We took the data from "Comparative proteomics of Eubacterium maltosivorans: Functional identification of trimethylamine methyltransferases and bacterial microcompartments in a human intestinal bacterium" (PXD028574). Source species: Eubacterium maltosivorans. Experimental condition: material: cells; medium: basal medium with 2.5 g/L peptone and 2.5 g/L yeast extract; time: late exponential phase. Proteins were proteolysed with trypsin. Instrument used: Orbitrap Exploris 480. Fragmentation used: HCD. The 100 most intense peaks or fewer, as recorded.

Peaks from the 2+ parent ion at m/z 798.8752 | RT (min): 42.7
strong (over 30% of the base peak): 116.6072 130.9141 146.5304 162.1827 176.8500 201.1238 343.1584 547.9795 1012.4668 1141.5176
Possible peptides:
#1 DLGGIEEAYEEMLK (confidence 60%)
#2 anything else (confidence 40%)
Observed mass: 1595.736 Da
Explained peaks: a2 at 201.1238; y9 at 1141.5176; y8 at 1012.4668; b4 at 343.1584